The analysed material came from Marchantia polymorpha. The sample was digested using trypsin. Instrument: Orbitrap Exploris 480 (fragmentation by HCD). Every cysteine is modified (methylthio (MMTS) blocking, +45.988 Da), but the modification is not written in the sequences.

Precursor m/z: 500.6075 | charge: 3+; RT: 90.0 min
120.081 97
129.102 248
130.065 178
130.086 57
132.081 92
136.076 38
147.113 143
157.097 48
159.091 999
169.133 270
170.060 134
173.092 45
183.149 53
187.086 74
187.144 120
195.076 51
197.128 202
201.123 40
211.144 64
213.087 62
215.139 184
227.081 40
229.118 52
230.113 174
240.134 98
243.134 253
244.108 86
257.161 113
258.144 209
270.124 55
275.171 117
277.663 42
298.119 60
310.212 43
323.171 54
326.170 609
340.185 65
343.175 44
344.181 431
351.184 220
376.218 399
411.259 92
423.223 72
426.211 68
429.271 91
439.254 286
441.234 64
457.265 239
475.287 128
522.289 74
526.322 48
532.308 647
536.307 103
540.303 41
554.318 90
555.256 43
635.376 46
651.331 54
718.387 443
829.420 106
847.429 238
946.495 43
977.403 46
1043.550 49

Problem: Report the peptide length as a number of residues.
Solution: It contains 13 residues.

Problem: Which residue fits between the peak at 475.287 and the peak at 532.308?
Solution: Gap 57.021: glycine (G), residue mass 57.021.

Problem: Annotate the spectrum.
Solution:
ion	m/z
y1 +K	147.11
y2 +Q	275.17
y3 +T	376.22
y4 +V	475.29
y5 +G	532.31
y6 +W	718.39
y7 +E	847.43
y8 +V	946.50
y9 +P	1043.55
b2 +IE	243.13
b3 +T	344.18
b4 +L	457.27
b5 +P	554.32
y1-H2O	129.10
y1-NH3	130.09
y2-H2O	257.16
y2-NH3	258.14
y6-NH3^2	351.18
y7-H2O	829.42
b3-H2O	326.17
b4-H2O	439.25
b5-H2O	536.31
b6-H2O	635.38
a2	215.14
a4	429.27
a5	526.32
internal GV	157.10
internal PV-CO	169.13
internal LP-CO	183.15
internal PV	197.13
internal VT	201.12
internal LP	211.14
internal VE	229.12
internal TQ	230.11
internal WG	244.11
internal LPV	310.21
internal WGV	343.18
internal TLPV	411.26
internal ETLP	441.23
immonium W	159.09

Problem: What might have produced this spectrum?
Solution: IETLPVEWGVTQK, probability 0.99

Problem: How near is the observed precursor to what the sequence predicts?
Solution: Theory gives m/z 500.6083; the error is then -1.6 ppm.

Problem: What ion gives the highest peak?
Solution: It is immonium W at m/z 159.091: the immonium ion of tryptophan.

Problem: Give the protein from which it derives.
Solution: Uncharacterized protein (AXG93_1231s1040, A0A176VRN6), residues 68 to 80 (not unique: other genes encoding it, 1).

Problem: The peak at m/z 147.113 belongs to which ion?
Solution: At m/z 147.113: y1, corresponding to the last residue (K), charge 1+.